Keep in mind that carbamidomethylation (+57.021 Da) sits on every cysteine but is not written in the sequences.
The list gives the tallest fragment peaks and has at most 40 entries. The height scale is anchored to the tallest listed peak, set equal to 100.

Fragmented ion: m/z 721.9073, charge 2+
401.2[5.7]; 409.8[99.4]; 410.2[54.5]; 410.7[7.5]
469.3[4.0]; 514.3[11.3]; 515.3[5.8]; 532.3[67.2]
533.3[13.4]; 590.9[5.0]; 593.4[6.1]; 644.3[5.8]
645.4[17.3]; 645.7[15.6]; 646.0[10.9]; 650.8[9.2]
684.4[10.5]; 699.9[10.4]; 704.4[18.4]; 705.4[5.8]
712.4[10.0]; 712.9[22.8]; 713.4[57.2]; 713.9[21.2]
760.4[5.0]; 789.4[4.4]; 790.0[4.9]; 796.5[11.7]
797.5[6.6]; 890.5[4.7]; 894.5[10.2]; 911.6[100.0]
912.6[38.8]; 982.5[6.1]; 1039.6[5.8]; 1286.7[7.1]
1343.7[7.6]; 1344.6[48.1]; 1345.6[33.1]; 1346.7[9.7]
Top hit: RALQTLIDQTQR
Estimated confidence: near certain
Formula: C60H107N21O20
Precursor mass error: -0.1 ppm
Protein: Argininosuccinate synthase (argG, A0A1E7YSB2)
Protein positions: 323-334
Neutral mass: 1441.800 Da
Explained peaks:
532.3 → y4
760.4 → y6 +ID
1286.7 → y11
469.3 → b4
796.5 → b7 +TLI
911.6 → b8 +D
1039.6 → b9 +Q
514.3 → y4-18
894.5 → b8-17
712.9 → precursor-18(2+)
533.3 → y4 13C
797.5 → b7 13C
912.6 → b8 13C

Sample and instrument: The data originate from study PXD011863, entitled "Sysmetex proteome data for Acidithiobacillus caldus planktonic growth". Material from Acidithiobacillus caldus was analysed. Sample details: material: planktonic cells. The proteins were cleaved with trypsin. The instrument was LTQ Orbitrap Elite. Fragment m/z values are accurate only to about 0.5.